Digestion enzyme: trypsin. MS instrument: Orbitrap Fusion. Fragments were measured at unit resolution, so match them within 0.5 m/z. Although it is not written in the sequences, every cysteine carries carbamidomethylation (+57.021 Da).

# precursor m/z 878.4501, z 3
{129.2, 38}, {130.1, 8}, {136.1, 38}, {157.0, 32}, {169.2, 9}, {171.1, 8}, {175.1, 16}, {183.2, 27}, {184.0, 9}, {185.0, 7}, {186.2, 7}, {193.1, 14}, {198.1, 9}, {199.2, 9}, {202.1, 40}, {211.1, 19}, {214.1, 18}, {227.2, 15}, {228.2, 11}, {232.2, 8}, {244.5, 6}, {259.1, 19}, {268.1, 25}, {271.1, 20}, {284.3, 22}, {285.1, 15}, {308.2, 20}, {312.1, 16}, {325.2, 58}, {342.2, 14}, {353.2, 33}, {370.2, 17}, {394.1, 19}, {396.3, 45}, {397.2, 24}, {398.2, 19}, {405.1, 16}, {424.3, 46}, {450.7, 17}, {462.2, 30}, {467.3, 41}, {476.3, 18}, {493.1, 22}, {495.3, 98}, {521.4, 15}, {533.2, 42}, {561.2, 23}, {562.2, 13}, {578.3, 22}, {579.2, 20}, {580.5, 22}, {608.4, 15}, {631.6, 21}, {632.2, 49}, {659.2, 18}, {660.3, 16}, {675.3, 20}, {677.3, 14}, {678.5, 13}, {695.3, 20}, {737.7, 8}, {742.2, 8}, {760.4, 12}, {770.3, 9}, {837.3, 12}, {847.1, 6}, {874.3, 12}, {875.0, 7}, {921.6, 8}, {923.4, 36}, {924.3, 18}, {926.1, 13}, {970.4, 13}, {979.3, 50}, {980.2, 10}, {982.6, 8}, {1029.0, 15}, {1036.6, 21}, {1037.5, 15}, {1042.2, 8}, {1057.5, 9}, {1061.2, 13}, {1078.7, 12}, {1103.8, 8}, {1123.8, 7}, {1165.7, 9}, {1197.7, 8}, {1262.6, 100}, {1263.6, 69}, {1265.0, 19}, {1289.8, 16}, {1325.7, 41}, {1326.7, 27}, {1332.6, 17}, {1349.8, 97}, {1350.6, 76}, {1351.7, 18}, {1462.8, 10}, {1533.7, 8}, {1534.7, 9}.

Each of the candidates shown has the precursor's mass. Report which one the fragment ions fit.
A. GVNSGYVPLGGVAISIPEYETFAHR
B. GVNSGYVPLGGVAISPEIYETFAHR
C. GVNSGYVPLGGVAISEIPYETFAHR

B - GVNSGYVPLGGVAISPEIYETFAHR. Matched ions (b and y): 18 for A, 20 for B and 18 for C.

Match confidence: 99%
Peaks accounted for:
129.2 a2
136.1 immonium Y
157.0 b2 or y1-H2O
175.1 y1
271.1 b3
312.1 y2
462.2 y7(2+)
561.2 b6-NH3
578.3 b6
659.2 b7-H2O
675.3 y11(2+)
677.3 b7
742.2 y6-H2O
760.4 y6
847.1 b18-H2O(2+)
874.3 y16(2+)
923.4 y7
924.3 y7+i
979.3 y18(2+)
1029.0 y19(2+)
1036.6 y8
1037.5 y8+i
1165.7 y9
1262.6 y10
1263.6 y10+i
1332.6 y11-NH3
1349.8 y11
1350.6 y11+i
1462.8 y12
1533.7 y13